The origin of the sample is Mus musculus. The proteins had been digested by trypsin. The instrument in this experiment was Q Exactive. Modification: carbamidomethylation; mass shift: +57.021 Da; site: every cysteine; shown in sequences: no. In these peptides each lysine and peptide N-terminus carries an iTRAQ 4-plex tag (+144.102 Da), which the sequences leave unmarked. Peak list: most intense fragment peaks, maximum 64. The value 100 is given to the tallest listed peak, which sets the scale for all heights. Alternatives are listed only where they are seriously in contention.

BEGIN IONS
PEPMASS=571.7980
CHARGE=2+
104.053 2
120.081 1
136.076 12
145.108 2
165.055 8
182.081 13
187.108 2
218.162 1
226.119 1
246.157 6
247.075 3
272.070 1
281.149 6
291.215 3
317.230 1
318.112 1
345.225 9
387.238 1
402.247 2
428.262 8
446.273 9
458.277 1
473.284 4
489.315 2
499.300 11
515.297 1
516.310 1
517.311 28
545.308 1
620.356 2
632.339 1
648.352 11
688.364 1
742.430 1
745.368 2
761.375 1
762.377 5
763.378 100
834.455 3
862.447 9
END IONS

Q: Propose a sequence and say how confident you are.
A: TVTAMDVVY
Estimated probability: 99%
Lower-ranked matches: -

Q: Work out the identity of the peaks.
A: 104.053 is imm M | 136.076 is imm Y | 145.108 is tag ion | 182.081 is y(1) | 218.162 is a(1) | 246.157 is b(1) | 247.075 is int. MD | 281.149 is y(2) | 317.230 is a(2) | 318.112 is int. AMD | 345.225 is b(2) | 428.262 is b(3)-18 | 446.273 is b(3) | 489.315 is a(4) | 499.300 is b(4)-18 | 517.311 is b(4) | 620.356 is a(5) | 648.352 is b(5) | 745.368 is b(6)-18 | 763.378 is b(6) | 834.455 is a(7) | 862.447 is b(7)

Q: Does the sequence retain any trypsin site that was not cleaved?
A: None.

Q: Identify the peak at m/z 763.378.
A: That peak, m/z 763.378, is b(6): the first 6 residues (TVTAMD), charge 1+.

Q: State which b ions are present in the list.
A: b1, b2, b3, b4, b5, b6 and b7.

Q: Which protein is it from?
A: Histone H4 (H4c1, P62806), residues 81 to 89; number of other genes with the same peptide: 1.